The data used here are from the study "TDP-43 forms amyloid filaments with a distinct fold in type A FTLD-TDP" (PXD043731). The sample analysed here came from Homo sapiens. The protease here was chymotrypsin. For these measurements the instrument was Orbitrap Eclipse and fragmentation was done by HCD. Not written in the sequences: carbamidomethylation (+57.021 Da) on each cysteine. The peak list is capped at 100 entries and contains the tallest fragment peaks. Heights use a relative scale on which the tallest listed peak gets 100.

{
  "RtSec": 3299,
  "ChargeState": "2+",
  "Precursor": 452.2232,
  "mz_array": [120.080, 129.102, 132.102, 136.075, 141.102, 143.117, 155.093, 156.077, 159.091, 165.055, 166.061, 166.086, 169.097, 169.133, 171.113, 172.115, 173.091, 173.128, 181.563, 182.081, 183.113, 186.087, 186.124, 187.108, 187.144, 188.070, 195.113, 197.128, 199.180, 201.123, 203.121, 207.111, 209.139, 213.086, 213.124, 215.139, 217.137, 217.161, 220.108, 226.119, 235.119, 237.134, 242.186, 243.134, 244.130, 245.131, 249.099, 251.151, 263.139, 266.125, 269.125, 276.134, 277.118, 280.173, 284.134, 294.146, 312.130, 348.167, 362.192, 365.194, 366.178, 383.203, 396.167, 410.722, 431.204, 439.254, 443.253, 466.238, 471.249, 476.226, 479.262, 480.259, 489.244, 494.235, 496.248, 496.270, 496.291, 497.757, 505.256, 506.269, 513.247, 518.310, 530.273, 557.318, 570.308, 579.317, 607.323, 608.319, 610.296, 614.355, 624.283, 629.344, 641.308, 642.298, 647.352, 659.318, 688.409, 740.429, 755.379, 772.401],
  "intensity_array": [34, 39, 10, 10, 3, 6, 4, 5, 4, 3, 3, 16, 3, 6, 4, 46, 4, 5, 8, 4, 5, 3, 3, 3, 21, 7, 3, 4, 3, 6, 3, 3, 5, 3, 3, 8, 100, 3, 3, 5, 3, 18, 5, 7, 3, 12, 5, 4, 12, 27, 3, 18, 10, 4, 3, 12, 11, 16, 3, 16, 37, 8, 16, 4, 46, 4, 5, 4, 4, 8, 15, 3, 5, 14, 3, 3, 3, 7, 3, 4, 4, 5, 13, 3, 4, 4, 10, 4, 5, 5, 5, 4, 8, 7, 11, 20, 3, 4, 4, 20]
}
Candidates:
- MLEVHQF (prob. 99%)
Modified residues: none; Error: -0.2 ppm; Specificity: one end was not made by the enzyme
Explained peaks:
- y1, 166.086
- y2, 294.146
- y3, 431.204
- y4, 530.273
- y5, 659.318
- y6, 772.401
- b2, 245.131
- b5, 610.296
- y2-H2O, 276.134
- y2-NH3, 277.118
- y4-NH3, 513.247
- y5-H2O, 641.308
- y6-NH3, 755.379
- a2, 217.137
- int. EVH-H2O, 348.167
- int. VHQ, 365.194
- int. EVH, 366.178
- int. LEVH, 479.262
- int. EVHQ, 494.235
- imm(F), 120.080